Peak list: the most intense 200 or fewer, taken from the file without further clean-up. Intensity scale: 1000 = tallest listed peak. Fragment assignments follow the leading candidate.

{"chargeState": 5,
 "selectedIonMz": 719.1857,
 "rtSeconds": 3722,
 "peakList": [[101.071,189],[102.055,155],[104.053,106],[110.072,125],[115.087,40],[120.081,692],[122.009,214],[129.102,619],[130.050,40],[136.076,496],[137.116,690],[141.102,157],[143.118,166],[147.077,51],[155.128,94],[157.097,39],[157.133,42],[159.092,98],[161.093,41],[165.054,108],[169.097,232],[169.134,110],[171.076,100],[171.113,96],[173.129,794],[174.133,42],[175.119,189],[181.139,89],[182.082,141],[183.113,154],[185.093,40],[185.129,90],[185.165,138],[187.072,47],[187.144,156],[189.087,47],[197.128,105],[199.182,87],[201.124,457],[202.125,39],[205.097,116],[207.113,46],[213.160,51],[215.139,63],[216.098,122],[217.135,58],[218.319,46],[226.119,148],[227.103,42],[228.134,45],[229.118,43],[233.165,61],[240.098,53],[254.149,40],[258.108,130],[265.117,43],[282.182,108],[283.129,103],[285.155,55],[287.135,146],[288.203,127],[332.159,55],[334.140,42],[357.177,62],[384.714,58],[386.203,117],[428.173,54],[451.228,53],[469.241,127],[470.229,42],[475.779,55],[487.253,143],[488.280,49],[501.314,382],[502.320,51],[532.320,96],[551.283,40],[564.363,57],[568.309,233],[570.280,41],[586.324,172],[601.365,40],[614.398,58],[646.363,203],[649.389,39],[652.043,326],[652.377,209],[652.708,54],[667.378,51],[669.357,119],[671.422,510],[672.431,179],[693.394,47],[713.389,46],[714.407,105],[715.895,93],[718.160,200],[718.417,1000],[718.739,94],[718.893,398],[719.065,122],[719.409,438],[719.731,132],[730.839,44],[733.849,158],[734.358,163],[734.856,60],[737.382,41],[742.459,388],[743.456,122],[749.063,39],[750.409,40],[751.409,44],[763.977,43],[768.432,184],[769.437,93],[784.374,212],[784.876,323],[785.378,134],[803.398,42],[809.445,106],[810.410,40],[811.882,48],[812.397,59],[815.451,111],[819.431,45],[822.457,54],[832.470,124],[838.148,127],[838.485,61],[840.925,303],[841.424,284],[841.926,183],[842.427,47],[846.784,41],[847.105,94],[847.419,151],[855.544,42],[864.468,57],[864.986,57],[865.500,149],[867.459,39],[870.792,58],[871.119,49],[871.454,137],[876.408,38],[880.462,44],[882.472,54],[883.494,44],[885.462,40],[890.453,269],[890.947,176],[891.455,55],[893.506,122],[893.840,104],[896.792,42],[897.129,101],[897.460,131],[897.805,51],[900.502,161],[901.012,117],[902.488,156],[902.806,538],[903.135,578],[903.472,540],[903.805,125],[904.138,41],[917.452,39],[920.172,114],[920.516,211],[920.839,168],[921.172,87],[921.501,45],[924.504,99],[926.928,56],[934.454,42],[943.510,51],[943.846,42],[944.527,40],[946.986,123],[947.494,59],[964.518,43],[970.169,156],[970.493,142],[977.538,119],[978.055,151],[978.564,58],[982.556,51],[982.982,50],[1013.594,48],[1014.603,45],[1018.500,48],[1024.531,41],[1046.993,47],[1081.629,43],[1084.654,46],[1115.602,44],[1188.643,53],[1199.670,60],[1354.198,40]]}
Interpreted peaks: 101.07 = Imm-Q, 120.08 = Imm-F, 136.08 = Imm-Y, 173.13 = a2, 174.13 = a2 isotope, 175.12 = y1, 183.11 = b2-H2O, 201.12 = b2, 202.13 = b2 isotope, 285.16 = int NAV, 287.14 = int TNA, 288.20 = y2, 332.16 = int PAY, 386.20 = int VTNA, 469.24 = b5-H2O, 470.23 = b5-NH3, 487.25 = b5, 501.31 = y4, 502.32 = y4 isotope, 568.31 = b6-H2O, 586.32 = b6, 614.40 = y5, 667.38 = b7-H2O, 671.42 = y6, 672.43 = y6 isotope, 742.46 = y7, 743.46 = y7 isotope, 768.43 = b8-H2O, 769.44 = b8-H2O isotope, 855.54 = y8, 902.81 = y25 3+, 903.14 = y25 3+ isotope, 903.47 = y25 3+ 2nd isotope, 903.81 = y25 3+ 3rd isotope, 982.56 = b10, 1084.65 = y11, 1199.67 = y12
Proposed peptides:
- TVTNAVVTVPAYFNDSQRQATKDAGTIAGLNVLR via the M+1 peak: 80%
- TVTNAVVTVPAYFN[Deamidated]DSQRQATKDAGTIAGLNVLR: 5%
- another sequence or form: 15%
The extra dalton could be deamidation or an isotope peak.
Source protein: Heat shock cognate 71 kDa protein (HSPA8, P11142) | Location: 138-171 | Observed mass: 3590.892 Da (M+1 peak)

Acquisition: The sample comes from Homo sapiens. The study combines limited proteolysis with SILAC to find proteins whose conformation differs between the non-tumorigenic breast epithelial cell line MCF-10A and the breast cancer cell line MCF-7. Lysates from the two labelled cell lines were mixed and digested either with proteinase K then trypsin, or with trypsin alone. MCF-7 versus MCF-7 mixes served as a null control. Protease for the digest: trypsin. The experiment used HCD for fragmentation.